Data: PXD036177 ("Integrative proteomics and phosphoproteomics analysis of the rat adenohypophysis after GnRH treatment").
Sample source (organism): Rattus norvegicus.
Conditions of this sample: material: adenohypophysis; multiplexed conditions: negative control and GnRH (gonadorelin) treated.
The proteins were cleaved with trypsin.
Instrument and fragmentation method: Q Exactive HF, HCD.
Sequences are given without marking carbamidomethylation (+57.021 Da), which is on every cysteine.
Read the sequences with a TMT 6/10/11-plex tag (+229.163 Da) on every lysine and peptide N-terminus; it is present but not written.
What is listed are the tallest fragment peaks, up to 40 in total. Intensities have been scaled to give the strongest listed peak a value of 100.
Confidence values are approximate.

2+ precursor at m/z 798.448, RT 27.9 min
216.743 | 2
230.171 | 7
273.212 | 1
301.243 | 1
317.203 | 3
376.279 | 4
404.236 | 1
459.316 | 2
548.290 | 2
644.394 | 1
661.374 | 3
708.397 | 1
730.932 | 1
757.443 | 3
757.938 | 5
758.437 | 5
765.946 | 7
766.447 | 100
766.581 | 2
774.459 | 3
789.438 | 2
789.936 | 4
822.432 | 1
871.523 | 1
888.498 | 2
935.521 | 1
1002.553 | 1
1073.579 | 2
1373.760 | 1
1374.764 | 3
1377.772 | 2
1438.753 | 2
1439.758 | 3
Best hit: SSGSLLNNAM(+15.99)K, 0.99
Elemental formula: C61[13C]8H120N16[15N]2O22S
Theoretical neutral mass: 1594.8754 Da
Intensity explained: 81%
Bond coverage: 9 of 10
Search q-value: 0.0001
Labelled peaks: precursor-CH4SO++ = 766.447; cleaved tag = 230.171; y5-CH4SO+ = 758.437; precursor-NH3++ = 789.936; y1+ = 376.279; b6+ = 774.459; b5+ = 661.374; b1+ = 317.203; b4+ = 548.290; precursor-H2O++ = 789.438; b9+ = 1073.579; y2-CH4SO+ = 459.316; b7+ = 888.498; y6-CH4SO+ = 871.523; y5+ = 822.432; b2+ = 404.236; b8+ = 1002.553; y4-CH4SO+ = 644.394; y4+ = 708.397; y6+ = 935.521